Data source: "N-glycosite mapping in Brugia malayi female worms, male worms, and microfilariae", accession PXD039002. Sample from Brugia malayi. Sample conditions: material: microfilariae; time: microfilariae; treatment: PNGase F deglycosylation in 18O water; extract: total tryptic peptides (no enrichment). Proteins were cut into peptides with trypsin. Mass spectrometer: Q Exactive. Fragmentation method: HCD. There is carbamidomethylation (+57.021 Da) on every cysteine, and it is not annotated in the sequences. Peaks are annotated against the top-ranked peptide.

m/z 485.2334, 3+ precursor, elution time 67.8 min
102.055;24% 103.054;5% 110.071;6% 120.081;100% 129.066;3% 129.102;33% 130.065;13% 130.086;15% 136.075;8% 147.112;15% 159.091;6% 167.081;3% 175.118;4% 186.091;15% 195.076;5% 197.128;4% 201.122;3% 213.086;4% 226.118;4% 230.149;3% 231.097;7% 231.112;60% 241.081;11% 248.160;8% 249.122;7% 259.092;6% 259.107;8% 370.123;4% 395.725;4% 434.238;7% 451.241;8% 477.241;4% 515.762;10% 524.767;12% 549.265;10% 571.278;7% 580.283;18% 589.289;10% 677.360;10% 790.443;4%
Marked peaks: 147.112 (y1); 248.160 (y2); 434.238 (y3); 549.265 (y4); 677.360 (y5); 790.443 (y6); 395.725 (y6 2+); 524.767 (y8 2+); 589.289 (y9 2+); 129.102 (y1-H2O); 130.086 (y1-NH3); 230.149 (y2-H2O); 451.241 (y7-H2O 2+); 515.762 (y8-H2O 2+); 580.283 (y9-H2O 2+); 259.107 (b2-H2O); 102.055 (a1); 249.122 (a2); 231.097 (internal EE-CO); 241.081 (internal EE-H2O); 259.092 (internal EE); 120.081 (immonium F); 159.091 (immonium W)
Peptide matches:
* EFEEEIKDWTK [99%]
PTMs: none | Monoisotopic mass: 1452.6773 Da | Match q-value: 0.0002 | Organism: Brugia malayi